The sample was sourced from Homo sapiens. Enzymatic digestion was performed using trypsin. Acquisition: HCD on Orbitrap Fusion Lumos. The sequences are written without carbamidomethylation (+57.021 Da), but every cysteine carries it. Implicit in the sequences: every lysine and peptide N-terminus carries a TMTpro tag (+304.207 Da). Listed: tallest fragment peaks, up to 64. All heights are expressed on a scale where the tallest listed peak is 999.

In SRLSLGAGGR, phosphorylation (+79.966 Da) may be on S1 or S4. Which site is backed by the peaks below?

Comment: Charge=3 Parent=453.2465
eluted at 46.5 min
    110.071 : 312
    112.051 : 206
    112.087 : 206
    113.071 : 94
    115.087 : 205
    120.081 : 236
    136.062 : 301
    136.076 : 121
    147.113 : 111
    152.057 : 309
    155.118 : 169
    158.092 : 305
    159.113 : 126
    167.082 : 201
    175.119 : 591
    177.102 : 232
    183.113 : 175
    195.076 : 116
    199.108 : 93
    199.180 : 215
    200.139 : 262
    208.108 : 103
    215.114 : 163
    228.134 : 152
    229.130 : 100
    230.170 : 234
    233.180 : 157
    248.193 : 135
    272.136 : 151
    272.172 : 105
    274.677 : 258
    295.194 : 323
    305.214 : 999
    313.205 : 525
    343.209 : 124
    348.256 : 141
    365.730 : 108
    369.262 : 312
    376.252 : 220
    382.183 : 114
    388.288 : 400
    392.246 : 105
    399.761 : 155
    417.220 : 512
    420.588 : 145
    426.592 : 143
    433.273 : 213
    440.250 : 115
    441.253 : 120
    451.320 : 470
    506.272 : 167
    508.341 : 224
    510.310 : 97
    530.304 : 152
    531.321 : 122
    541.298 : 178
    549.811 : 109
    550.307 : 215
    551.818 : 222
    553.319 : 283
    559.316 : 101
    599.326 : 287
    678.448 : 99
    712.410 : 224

The observation of b2++ at 274.677 and b1+ at 392.246 is consistent with S4 and inconsistent with S1. Position of the modification: S4. Written out: SRLS[+79.9663]LGAGGR.

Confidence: 0.99
Fragment matches:
  112.087 Imm-R-NH3
  158.092 y1-NH3+
  175.119 y1+
  215.114 y2-NH3+
  272.136 y3-NH3+
  274.677 b2++
  305.214 cleaved tag
  365.730 b4-H3PO4++
  392.246 b1+
  417.220 y5+
  420.588 prec-H3PO4+++
  530.304 y6+
  531.321 b2-NH3+
  599.326 y7-H3PO4+
  712.410 y8-H3PO4+